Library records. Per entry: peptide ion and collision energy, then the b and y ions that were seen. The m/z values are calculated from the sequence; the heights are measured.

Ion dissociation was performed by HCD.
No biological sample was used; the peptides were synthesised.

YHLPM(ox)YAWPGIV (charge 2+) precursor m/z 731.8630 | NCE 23
	385.245  77% (y4)
	539.744  7% (b8^2)
	571.324  9% (y5)
	616.781  10% (b10^2)
	673.324  28% (b11^2)
	805.424  11% (y7)
	892.402  13% (b7)
	1078.481  100% (b8)
	1232.556  17% (b10)

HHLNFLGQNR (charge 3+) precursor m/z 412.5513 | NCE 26
	175.119  3% (y1)
	251.630  13% (b4^2)
	275.125  13% (b2)
	289.162  2% (y2)
	325.164  7% (b5^2)
	367.701  1% (y6^2)
	388.209  4% (b3)
	417.220  4% (y3)
	474.242  100% (y4)
	474.246  100% (b8^2)
	502.252  25% (b4)
	587.326  17% (y5)
	649.320  39% (b5)
	734.394  5% (y6)

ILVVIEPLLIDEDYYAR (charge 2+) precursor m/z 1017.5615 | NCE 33
	175.119  9% (y1)
	227.175  100% (b2)
	246.156  3% (y2)
	326.244  88% (b3)
	409.219  5% (y3)
	425.312  39% (b4)
	538.396  6% (b5)
	572.283  35% (y4)
	667.439  3% (b6)
	684.346  7% (y11^2)
	687.310  8% (y5)
	764.492  1% (b7)
	816.352  24% (y6)
	877.576  1% (b8)
	931.379  18% (y7)
	1044.463  19% (y8)
	1157.547  12% (y9)
	1270.631  6% (y10)
	1367.684  94% (y11)
	1496.727  23% (y12)
	1609.811  13% (y13)
	1708.879  3% (y14)

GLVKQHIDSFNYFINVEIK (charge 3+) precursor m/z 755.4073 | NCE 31
	147.113  25% (y1)
	171.113  36% (b2)
	260.197  43% (y2)
	270.181  12% (b3)
	332.200  28% (b6^2)
	388.742  8% (b7^2)
	389.239  29% (y3)
	398.276  3% (b4)
	431.755  2% (y7^2)
	446.256  63% (b8^2)
	488.308  21% (y4)
	489.772  28% (b9^2)
	526.335  8% (b5)
	563.306  17% (b10^2)
	602.351  57% (y5)
	620.328  51% (b11^2)
	663.394  56% (b6)
	701.859  36% (b12^2)
	715.435  87% (y6)
	775.394  16% (b13^2)
	831.936  4% (b14^2)
	862.503  100% (y7)
	869.944  8% (y14^2)
	888.957  4% (b15^2)
	891.505  11% (b8)
	938.491  5% (b16^2)
	998.020  9% (y16^2)
	1025.567  48% (y8)
	1047.555  9% (y17^2)
	1125.605  11% (b10)
	1139.609  40% (y9)
	1239.648  12% (b11)
	1373.710  8% (y11)
	1488.737  8% (y12)

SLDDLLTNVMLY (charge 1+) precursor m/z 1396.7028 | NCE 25
	295.165  1% (y2)
	316.150  1% (b3)
	426.206  2% (y3)
	431.177  5% (b4)
	544.261  10% (b5)
	657.345  16% (b6)
	740.365  19% (y6)
	758.393  15% (b7)
	853.449  4% (y7)
	872.436  18% (b8)
	971.504  100% (b9)
	1102.545  37% (b10)
	1215.629  23% (b11)

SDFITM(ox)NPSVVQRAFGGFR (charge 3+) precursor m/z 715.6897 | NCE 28
	175.119  4% (y1)
	203.066  5% (b2)
	350.135  39% (b3)
	436.230  1% (y4)
	463.219  4% (b4)
	469.751  1% (y8^2)
	519.286  5% (y9^2)
	564.266  3% (b5)
	568.820  1% (y10^2)
	612.336  4% (y11^2)
	654.336  1% (y6)
	660.862  31% (y12^2)
	711.302  1% (b6)
	717.884  35% (y13^2)
	791.401  29% (y14^2)
	810.437  23% (y7)
	841.925  100% (y15^2)
	898.467  21% (y16^2)
	972.001  6% (y17^2)

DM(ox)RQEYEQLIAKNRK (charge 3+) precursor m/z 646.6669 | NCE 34
	147.113  42% (y1)
	263.070  2% (b2)
	273.180  5% (y4^2)
	303.214  4% (y2)
	308.698  15% (y5^2)
	338.640  5% (b5^2)
	365.240  17% (y6^2)
	417.257  27% (y3)
	420.171  11% (b6^2)
	421.782  6% (y7^2)
	484.693  21% (b7^2)
	485.811  5% (y8^2)
	545.352  29% (y4)
	547.229  2% (b4)
	548.722  13% (b8^2)
	605.264  6% (b9^2)
	616.389  100% (y5)
	631.864  4% (y10^2)
	676.272  27% (b5)
	729.473  74% (y6)
	839.335  15% (b6)
	842.557  30% (y7)
	968.378  22% (b7)
	970.616  6% (y8)
	1096.436  18% (b8)
	1209.521  7% (b9)

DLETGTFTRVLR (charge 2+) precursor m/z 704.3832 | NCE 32
	175.119  37% (y1)
	229.118  20% (b2)
	358.161  9% (b3)
	525.806  38% (y9^2)
	590.328  11% (y10^2)
	646.870  100% (y11^2)
	949.558  7% (y8)
	1050.605  9% (y9)
	1233.647  19% (b11)

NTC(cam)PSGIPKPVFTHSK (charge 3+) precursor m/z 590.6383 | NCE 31
	147.113  21% (y1)
	216.098  21% (b2)
	234.145  5% (y2)
	376.129  10% (b3)
	408.224  12% (y7^2)
	472.251  4% (y4)
	520.798  14% (y9^2)
	577.340  3% (y10^2)
	605.851  4% (y11^2)
	619.320  15% (y5)
	649.367  17% (y12^2)
	697.893  100% (y13^2)
	718.388  4% (y6)
	777.909  41% (y14^2)
	815.441  41% (y7)
	828.432  11% (y15^2)
	1040.589  59% (y9)